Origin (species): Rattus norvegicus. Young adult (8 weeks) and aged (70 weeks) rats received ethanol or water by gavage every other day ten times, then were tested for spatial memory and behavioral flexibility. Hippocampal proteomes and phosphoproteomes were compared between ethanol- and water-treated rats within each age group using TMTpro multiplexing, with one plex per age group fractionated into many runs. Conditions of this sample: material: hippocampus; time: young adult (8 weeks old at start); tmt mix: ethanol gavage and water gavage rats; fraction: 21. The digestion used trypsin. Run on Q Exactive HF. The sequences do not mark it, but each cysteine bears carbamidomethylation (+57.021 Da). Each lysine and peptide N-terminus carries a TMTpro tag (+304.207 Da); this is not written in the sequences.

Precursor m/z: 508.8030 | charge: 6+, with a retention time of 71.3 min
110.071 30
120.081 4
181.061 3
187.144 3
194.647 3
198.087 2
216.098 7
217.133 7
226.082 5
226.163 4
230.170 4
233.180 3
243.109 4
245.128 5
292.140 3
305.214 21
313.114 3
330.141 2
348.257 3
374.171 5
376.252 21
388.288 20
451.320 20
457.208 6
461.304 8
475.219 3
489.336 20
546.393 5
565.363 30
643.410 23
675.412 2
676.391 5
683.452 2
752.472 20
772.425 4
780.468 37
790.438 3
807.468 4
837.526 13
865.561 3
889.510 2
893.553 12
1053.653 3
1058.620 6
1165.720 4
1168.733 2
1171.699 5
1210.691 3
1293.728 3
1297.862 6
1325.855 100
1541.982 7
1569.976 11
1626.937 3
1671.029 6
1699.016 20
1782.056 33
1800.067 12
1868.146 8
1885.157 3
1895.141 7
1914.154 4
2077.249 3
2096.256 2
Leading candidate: ALPGHLKPFETLLSQNQGGK - 99%
Molecular formula: C120[13C]21H230N30[15N]6O37 | Calculated monoisotopic mass: 3046.7749 Da | Precursor mass error: -0.2 ppm | Backbone bonds with an ion: 12 of 19 | From protein: Glutathione S-transferase P (Gstp1, P04906) | Species: Rattus norvegicus | Measured neutral mass: 3046.774 Da | Residues whose order the peaks leave open: P3-G4, P8-F9, L12-Q15, N16-Q17
Assignments:
451.32  y1 +K
226.16  y1++
565.36  y3 +GG
807.47  y5 +NQ
376.25  b1 +A
489.34  b2 +L
643.41  b4 +PG
780.47  b5 +H
893.55  b6 +L
1325.86  b7 +K
1569.98  b9 +PF
1699.02  b10 +E
1800.07  b11 +T
675.41  y4-H2O
676.39  y4-NH3
790.44  y5-NH3
1782.06  b11-H2O
1895.14  b12-H2O
2096.26  b14-NH3
348.26  a1
752.47  a5
865.56  a6
1297.86  a7
1541.98  a9
1671.03  a10
198.09  int. SQ-H2O
216.10  int. SQ
217.13  int. PF-CO
243.11  int. QN
245.13  int. PF
292.14  int. PGH
330.14  int. SQN
374.17  int. PFE
475.22  int. PFET
546.39  int. LK
683.45  int. HLK
837.53  int. PGHLK
110.07  immonium H
120.08  immonium F
305.21  intact tag